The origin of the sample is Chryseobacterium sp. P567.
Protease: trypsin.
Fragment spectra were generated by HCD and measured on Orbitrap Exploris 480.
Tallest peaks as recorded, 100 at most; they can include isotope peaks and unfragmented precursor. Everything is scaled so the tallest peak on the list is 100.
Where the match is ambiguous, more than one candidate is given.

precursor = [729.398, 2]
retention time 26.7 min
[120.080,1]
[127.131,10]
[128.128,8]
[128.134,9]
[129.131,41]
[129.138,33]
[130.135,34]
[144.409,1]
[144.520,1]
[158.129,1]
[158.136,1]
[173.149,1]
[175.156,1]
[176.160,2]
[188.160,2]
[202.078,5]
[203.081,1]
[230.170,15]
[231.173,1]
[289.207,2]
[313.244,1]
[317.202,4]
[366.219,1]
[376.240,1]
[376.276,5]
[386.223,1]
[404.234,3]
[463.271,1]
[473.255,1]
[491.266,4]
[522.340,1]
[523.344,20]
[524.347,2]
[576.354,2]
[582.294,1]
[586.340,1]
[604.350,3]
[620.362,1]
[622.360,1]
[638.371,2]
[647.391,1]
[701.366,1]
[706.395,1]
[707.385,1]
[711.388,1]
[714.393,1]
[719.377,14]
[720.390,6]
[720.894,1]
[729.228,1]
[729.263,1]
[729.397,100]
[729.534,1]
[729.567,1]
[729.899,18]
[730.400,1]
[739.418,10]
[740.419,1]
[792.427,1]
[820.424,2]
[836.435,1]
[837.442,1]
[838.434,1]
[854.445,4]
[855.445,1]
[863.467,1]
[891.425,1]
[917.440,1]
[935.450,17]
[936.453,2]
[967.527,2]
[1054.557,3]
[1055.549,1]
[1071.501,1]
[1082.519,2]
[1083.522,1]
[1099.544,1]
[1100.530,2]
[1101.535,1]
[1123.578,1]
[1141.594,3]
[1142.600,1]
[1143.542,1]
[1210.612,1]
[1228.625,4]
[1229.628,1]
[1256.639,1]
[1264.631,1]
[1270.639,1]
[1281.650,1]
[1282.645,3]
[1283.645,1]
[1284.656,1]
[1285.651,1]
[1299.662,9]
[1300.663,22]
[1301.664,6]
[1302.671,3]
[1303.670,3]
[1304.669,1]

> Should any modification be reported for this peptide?
Affirmative: a TMT 6/10/11-plex tag on the N-terminus and a TMT 6/10/11-plex tag on K9.

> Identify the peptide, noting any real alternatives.
(+229.16)-SSSLDTDFK(+229.16) (prob. 0.99)

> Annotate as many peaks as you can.
376.28  y1 +K(+229.16)
523.34  y2 +F
638.37  y3 +D
739.42  y4 +T
854.45  y5 +D
967.53  y6 +L
1054.56  y7 +S
1141.59  y8 +S
317.20  b1 +(+229.16)-S
404.23  b2 +S
491.27  b3 +S
604.35  b4 +L
719.38  b5 +D
820.42  b6 +T
935.45  b7 +D
1082.52  b8 +F
620.36  y3-H2O
836.44  y5-H2O
1123.58  y8-H2O
386.22  b2-H2O
473.26  b3-H2O
586.34  b4-H2O
701.37  b5-H2O
917.44  b7-H2O
289.21  a1
376.24  a2
463.27  a3
576.35  a4
792.43  a6
720.39  parent-H2O++
729.40  parent++
120.08  immonium F
230.17  tag ion
127.13  tag reporter
128.13  tag reporter
128.13  tag reporter
129.13  tag reporter
129.14  tag reporter
130.14  tag reporter
231.17  tag ion isotope
524.35  y2 isotope
720.89  parent-H2O++ isotope
729.90  parent++ isotope
730.40  parent++ 2nd isotope
740.42  y4 isotope
855.45  y5 isotope
936.45  b7 isotope
1083.52  b8 isotope
1142.60  y8 isotope

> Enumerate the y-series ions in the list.
y1, y2, y3, y4, y5, y6, y7 and y8.

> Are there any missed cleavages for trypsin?
Zero.

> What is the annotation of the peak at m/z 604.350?
The peak at m/z 604.350 comes from b4, that is, the first 4 residues (SSSL), charge 1+.